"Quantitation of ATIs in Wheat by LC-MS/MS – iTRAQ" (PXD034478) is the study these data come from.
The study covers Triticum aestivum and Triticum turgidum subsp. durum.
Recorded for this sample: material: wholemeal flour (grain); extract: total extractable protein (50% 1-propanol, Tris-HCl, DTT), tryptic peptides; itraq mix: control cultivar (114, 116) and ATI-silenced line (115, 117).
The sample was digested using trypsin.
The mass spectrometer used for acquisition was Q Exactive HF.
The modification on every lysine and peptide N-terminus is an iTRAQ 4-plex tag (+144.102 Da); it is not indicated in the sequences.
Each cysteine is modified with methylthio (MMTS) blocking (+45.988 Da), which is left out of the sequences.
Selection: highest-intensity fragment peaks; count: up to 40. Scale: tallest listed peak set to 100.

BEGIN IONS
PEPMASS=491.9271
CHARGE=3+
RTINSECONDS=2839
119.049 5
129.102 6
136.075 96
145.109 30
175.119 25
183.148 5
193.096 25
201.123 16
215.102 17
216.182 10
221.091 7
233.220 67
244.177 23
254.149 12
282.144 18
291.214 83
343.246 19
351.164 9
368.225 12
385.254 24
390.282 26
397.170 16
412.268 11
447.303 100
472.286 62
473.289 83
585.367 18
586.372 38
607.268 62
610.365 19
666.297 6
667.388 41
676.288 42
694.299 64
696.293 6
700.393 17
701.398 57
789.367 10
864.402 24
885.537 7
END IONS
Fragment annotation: 291.21 is y1 +K; 390.28 is y2 +V; 447.30 is y3 +G; 610.37 is y4 +Y; 667.39 is y5 +G; 244.18 is b1 +V; 343.25 is b2 +V; 607.27 is b4 +CD; 694.30 is b5 +S; 864.40 is b7 +LG; 676.29 is b5-H2O; 789.37 is b6-H2O; 216.18 is a1; 193.10 is int(GY-CO); 201.12 is int(SL); 221.09 is int(GY); 136.08 is immonium Y; 145.11 is whole tag
Possible peptides:
#1 VVCDSLGYGVK: 99%
Modifications: only the fixed ones
Formula: C59[13C]6H108N14[15N]2O18S2
Mass error: -1.1 ppm
Explained intensity: 57%
Backbone bonds with an ion: 9 of 10
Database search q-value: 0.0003
Order not fixed by the main ion series: C3-D4